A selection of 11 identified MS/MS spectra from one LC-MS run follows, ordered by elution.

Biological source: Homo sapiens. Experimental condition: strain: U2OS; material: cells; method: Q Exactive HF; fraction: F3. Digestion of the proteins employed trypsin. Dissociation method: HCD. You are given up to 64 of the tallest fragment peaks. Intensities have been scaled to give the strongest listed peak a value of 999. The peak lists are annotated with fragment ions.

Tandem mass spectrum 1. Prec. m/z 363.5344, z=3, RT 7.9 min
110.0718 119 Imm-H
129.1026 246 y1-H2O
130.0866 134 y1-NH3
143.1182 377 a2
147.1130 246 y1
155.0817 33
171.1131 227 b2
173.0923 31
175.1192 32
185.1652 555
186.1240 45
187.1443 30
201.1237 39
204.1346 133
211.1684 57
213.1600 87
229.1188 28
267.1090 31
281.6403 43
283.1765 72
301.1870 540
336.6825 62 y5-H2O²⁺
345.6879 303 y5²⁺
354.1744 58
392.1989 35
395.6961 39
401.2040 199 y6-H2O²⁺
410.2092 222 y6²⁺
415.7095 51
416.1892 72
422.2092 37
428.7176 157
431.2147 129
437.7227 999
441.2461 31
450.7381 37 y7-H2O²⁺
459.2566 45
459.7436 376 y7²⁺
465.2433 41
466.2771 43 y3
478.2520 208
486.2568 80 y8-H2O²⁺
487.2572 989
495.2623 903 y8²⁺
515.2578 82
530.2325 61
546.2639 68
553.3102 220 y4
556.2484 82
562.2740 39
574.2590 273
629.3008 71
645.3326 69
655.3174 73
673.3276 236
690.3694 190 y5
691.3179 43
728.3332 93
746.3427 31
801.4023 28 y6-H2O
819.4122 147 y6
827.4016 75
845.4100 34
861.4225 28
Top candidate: VAVEHSYRK
Certainty: 99%
Could also be: none

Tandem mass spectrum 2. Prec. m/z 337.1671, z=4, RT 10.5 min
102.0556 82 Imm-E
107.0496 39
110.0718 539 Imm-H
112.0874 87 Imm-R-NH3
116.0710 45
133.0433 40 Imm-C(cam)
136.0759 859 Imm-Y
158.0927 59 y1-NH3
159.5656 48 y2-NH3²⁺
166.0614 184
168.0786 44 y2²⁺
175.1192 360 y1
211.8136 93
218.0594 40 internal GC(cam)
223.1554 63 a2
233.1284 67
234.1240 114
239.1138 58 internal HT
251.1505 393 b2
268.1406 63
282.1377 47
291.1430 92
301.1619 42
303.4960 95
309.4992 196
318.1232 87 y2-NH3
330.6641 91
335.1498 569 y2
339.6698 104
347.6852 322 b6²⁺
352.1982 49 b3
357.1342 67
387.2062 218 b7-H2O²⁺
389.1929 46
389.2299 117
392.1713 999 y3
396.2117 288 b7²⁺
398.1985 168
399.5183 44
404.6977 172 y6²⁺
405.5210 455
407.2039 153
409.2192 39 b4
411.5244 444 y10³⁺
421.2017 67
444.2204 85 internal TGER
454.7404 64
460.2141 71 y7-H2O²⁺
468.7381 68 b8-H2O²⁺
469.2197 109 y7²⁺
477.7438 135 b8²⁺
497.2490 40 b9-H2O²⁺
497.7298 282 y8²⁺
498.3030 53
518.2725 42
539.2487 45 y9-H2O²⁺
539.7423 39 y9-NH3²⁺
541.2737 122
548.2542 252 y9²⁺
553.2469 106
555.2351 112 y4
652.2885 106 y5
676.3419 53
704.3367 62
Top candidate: IHTGERPYGC(cam)R
Certainty: 99%
Could also be: none

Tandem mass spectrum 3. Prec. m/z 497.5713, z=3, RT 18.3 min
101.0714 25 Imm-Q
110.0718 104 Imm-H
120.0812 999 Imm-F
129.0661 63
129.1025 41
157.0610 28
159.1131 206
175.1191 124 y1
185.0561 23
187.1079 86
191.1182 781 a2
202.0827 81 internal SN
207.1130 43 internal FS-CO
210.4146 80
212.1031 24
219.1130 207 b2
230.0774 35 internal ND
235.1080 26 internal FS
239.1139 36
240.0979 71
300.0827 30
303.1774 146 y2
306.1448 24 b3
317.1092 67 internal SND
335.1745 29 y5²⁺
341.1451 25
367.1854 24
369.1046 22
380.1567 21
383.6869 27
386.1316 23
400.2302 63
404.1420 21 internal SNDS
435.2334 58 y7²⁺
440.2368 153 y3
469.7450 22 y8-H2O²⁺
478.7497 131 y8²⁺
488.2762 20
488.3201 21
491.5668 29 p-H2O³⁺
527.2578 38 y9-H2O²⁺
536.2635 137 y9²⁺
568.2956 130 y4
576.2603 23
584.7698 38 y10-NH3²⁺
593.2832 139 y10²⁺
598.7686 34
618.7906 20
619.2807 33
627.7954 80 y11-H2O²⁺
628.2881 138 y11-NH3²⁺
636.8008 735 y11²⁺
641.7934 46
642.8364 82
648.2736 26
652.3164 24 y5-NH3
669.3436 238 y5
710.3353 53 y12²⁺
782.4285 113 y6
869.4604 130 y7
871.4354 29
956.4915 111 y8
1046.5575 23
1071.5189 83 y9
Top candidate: AFSNDSSLTQHQR
Certainty: 99%
Could also be: none

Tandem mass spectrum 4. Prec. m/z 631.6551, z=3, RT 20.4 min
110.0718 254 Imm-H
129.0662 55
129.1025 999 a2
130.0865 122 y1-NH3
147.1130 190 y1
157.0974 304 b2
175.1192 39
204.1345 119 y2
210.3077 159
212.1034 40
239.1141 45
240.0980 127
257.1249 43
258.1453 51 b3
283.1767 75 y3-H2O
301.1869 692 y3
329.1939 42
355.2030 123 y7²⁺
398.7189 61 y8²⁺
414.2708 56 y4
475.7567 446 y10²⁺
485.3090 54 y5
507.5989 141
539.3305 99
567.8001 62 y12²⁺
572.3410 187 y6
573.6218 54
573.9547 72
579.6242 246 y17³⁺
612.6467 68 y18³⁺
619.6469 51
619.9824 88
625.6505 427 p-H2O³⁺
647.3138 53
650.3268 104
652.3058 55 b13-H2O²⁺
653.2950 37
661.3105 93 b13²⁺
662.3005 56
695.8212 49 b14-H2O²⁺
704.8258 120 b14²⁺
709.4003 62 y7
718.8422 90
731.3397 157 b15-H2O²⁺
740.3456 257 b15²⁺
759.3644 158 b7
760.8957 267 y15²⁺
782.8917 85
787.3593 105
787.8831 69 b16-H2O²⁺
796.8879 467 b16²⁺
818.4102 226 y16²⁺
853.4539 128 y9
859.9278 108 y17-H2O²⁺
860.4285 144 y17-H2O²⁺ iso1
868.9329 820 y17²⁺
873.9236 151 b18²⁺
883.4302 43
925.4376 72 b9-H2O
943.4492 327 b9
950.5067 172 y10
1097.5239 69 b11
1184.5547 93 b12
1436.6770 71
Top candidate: GVTDTREPSPGSHSALPGK
Certainty: 99%
Could also be: none

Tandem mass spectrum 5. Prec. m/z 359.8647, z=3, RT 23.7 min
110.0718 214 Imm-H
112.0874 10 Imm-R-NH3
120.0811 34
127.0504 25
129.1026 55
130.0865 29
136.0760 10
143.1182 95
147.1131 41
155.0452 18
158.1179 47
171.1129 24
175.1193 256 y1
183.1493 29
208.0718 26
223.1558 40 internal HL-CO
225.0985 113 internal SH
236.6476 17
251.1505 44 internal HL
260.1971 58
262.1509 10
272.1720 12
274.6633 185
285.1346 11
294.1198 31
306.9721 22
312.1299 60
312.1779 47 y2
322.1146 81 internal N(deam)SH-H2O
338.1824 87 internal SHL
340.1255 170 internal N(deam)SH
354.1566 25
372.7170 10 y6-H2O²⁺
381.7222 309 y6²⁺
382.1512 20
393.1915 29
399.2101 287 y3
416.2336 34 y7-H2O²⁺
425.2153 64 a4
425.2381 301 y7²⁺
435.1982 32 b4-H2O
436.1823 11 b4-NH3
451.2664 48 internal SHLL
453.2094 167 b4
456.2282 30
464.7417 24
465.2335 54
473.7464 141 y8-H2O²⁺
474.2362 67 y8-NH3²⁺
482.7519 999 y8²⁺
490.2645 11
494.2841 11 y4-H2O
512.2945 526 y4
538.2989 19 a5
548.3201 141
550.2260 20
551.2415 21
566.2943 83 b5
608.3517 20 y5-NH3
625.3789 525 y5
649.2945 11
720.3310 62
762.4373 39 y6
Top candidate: LN(deam)SHLLSHR
Certainty: 99%
Could also be: none

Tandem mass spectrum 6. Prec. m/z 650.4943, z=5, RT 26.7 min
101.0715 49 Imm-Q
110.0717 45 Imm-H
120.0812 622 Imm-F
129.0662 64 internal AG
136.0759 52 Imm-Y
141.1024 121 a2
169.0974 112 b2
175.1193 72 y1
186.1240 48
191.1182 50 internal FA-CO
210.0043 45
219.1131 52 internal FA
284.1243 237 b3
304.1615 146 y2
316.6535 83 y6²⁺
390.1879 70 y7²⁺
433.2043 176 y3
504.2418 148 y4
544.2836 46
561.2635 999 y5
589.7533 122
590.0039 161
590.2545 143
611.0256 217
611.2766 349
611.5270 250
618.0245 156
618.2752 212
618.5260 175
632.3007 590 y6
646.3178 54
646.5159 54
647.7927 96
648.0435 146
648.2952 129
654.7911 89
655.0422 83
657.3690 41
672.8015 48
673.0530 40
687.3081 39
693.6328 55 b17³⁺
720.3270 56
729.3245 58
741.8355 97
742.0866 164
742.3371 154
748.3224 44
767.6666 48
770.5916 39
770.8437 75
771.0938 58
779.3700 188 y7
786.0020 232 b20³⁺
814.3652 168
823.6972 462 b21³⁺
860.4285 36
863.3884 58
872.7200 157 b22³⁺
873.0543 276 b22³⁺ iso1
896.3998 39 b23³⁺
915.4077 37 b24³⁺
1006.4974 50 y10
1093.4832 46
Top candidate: PADPEEQQSHHHHHHHHYGGLFAGAEER as its M+1 isotope
Certainty: 90%
Could also be: none

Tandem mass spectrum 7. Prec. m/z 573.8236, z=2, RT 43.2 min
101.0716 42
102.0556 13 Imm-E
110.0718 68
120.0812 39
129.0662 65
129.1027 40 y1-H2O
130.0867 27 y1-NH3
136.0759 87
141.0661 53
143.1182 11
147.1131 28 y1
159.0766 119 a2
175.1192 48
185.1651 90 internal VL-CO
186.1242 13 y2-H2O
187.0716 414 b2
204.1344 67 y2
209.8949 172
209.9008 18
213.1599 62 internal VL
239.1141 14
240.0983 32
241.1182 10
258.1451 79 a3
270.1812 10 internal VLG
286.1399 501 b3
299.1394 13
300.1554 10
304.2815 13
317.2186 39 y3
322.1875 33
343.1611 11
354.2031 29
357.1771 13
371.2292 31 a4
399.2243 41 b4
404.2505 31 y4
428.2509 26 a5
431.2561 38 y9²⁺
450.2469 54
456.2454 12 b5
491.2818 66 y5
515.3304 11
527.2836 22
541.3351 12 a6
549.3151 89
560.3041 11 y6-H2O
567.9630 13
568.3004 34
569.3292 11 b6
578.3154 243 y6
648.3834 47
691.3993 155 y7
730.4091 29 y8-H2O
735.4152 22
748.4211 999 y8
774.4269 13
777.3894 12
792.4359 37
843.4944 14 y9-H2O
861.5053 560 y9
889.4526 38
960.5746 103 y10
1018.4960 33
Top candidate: GEVLGLSSSLGK
Certainty: 99%
Could also be: none

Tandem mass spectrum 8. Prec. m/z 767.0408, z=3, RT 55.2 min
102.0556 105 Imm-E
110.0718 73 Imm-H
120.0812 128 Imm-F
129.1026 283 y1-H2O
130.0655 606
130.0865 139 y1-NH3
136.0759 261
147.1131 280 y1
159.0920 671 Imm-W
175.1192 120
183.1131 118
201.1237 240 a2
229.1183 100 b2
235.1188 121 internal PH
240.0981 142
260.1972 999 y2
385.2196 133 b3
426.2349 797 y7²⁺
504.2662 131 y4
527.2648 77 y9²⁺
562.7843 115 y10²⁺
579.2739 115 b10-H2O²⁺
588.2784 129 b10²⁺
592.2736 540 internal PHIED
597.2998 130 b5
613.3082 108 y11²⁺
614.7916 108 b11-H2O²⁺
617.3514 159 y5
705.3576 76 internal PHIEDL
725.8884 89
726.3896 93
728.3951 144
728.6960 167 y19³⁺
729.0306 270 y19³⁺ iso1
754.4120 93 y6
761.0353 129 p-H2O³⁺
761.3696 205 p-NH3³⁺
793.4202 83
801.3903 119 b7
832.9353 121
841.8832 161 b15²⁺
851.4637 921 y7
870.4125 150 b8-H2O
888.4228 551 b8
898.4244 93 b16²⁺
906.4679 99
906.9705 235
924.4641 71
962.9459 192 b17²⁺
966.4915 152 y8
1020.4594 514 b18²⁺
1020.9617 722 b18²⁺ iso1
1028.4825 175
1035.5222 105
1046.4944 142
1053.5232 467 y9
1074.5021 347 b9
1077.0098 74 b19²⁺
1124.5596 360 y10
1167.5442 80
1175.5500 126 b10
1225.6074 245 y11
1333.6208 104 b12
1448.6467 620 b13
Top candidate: DIRPDFGSWTASDPHIEDLK
Certainty: 99%
Could also be: none

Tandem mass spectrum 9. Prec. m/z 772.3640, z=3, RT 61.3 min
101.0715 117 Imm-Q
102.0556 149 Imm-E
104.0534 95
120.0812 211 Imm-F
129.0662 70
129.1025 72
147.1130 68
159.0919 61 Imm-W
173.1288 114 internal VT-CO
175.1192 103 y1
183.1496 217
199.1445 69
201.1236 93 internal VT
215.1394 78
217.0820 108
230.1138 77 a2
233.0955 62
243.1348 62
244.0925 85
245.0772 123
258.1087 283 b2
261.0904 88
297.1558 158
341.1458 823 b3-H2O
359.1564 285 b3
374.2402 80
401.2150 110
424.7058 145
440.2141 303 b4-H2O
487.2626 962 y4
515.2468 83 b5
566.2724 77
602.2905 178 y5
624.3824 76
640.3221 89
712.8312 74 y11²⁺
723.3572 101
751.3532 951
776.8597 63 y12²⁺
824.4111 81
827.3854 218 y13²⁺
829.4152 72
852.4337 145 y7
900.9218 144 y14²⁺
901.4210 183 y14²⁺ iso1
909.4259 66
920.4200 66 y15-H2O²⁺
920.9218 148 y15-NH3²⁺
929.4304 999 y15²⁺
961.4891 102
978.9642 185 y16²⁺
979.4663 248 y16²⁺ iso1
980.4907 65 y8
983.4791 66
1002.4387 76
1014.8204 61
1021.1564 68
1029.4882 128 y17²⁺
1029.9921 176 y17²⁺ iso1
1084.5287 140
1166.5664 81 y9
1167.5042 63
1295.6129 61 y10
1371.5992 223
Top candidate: (carb)-DVTVGFTQEEWQHLDPSQR
Certainty: 99%
Could also be: none

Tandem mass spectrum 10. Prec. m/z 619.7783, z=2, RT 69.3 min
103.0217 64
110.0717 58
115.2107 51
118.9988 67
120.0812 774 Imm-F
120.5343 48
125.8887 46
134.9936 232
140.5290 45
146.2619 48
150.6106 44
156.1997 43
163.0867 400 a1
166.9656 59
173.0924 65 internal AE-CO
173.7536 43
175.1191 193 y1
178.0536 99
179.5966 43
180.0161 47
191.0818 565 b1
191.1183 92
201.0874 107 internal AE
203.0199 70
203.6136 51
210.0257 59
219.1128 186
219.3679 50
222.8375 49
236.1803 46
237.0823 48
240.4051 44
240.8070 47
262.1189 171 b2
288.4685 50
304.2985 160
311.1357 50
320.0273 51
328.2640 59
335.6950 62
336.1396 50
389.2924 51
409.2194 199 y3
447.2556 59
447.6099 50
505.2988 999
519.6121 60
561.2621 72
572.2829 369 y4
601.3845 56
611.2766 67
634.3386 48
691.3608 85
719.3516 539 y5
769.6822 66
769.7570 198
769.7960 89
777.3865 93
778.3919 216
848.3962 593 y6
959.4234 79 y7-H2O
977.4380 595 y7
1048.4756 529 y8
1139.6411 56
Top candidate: (carb)-FAEEFYSFR
Certainty: 99%
Could also be: none

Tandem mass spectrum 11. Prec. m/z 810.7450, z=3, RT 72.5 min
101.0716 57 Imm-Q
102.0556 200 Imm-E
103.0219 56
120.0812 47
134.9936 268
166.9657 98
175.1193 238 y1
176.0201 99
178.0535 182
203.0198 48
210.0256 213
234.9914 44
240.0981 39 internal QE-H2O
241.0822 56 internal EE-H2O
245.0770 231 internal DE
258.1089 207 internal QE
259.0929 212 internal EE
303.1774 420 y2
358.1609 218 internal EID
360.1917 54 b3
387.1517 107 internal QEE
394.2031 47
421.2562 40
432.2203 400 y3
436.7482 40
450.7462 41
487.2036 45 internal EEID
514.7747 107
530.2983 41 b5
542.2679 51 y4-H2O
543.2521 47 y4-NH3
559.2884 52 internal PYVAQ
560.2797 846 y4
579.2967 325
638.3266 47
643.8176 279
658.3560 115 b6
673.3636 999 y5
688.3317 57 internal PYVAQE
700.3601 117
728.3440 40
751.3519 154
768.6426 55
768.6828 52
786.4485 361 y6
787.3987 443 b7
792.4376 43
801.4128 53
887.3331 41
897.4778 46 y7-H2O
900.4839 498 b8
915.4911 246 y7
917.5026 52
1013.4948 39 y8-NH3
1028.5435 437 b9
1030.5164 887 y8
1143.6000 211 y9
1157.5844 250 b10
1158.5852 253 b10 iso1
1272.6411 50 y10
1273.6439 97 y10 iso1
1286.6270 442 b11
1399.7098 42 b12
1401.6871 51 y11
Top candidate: VPYVAQEIQEEIDELLQEQR as its M+1 isotope
Certainty: 90%
Could also be: none